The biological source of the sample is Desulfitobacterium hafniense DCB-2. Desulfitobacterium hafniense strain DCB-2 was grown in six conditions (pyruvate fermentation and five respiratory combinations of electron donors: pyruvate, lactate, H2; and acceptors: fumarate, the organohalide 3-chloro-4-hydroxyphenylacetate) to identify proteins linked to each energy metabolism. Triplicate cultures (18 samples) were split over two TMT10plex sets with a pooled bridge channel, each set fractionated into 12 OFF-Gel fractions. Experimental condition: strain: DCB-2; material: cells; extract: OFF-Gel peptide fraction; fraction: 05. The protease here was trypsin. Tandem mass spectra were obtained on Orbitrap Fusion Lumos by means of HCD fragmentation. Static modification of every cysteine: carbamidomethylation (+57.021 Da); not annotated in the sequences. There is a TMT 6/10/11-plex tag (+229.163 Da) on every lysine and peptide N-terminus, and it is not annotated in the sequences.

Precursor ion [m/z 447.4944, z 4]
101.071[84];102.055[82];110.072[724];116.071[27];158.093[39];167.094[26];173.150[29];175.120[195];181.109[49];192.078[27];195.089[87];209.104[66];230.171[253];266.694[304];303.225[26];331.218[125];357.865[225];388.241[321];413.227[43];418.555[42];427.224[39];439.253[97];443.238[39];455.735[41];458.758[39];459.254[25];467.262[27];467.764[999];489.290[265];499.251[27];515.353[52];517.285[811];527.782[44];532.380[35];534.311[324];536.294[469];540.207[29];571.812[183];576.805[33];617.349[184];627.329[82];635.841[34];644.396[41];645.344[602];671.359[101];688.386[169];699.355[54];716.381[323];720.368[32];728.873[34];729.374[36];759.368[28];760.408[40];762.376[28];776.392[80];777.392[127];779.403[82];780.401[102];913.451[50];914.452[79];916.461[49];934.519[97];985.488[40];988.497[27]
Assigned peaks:
- 175.120: y1+
- 532.380: y2+
- 266.694: y2++
- 439.253: y5++
- 934.519: y6+
- 467.764: y6++
- 536.294: y7++
- 357.865: y7+++
- 571.812: y8++
- 635.841: y9++
- 728.873: y11++
- 331.218: b1+
- 388.241: b2+
- 517.285: b3+
- 645.344: b4+
- 716.381: b5+
- 427.224: b6++
- 455.735: b7++
- 499.251: b8++
- 158.093: y1-NH3+
- 515.353: y2-NH3+
- 644.396: y3-NH3+
- 458.758: y6-H2O++
- 459.254: y6-NH3++
- 527.782: y7-NH3++
- 720.368: y11-NH3++
- 627.329: b4-H2O+
- 699.355: b5-NH3+
- 303.225: a1+
- 489.290: a3+
- 617.349: a4+
- 688.386: a5+
- 443.238: precursor-NH3++++
- 167.094: int HG-CO
- 181.109: int AH-CO
- 195.089: int HG
- 209.104: int AH
- 101.071: imm. Q
- 102.055: imm. E
- 110.072: imm. H
- 230.171: cleaved tag
- 729.374: y11++ iso1
Peptide matches:
1) TGEQAHGSEEKR: 99%
Modified residues: only the fixed ones
Chemical formula: C68[13C]8H125N21[15N]2O26
Monoisotopic mass: 1785.9375 Da
Precursor error: +6.1 ppm
Share of listed intensity explained: 84%
Bond coverage: 10 of 11
From protein: Exonuclease RNase T and DNA polymerase III (Dhaf_2950, B8FYQ0)
Protein positions: 185-196
Species: Desulfitobacterium hafniense
Observed mass: 1785.948 Da
Residues the ladder does not order: none